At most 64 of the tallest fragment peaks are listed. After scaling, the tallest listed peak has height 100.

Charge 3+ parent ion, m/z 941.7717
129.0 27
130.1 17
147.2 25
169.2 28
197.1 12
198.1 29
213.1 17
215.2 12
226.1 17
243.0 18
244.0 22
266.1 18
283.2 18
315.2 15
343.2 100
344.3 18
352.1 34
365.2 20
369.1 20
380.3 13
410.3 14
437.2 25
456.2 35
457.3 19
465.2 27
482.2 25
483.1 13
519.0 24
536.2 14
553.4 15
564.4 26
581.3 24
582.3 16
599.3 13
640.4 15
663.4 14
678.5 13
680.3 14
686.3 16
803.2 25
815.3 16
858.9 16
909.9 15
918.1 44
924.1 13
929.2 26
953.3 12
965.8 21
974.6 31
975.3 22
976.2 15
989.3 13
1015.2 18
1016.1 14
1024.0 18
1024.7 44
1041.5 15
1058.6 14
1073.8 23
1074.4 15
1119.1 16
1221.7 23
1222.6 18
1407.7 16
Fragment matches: y1 (147.2) | y3 (343.2) | y4 (456.2) | y6 (686.3) | y7 (815.3) | y9 (1058.6) | y10 (1221.7) | y12 (1407.7) | y1-H2O (129.0) | y9-NH3 (1041.5) | y16-H3PO4 2+ (918.1) | b3-NH3 (283.2) | b4-H3PO4 (369.1) | b5-H3PO4 (482.2) | b6-H3PO4 (581.3) | b7-H3PO4 (680.3) | y17-H3PO4 2+ or b9-H2O (974.6) | y17 2+ or y18-H3PO4 2+ (1024.0) | y10 isotope (1222.6)
Candidate: GNQS(+79.97)LVVLTES(+79.97)KGEYENETELPVK
Assignment confidence: 0.85
Other possibilities: GNQS(+79.97)LVVLT(+79.97)ESKGEYENETELPVK [0.10]
The doubt is over which residue is modified.
Mods: phosphorylation on S4 and phosphorylation on S11 | Monoisotopic mass: 2822.2664 Da | Precursor error: +9.5 ppm | Explained intensity: 37% | Bonds covered: 8 of 23 | From protein: Aminotriazole resistance protein (ATR1, P13090) | Location: 2-25 | Protein's organism: Saccharomyces cerevisiae | Residues the ladder does not order: G1-K12, G13-E14, E16-N17, T19-E20, P22-V23

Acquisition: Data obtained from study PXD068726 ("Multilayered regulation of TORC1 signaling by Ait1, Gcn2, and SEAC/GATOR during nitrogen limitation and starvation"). Source organism: Saccharomyces cerevisiae. The sample was digested using trypsin. Tandem mass spectra were obtained on Orbitrap Fusion Lumos. Fragment masses are of low resolution, good to about 0.5 m/z.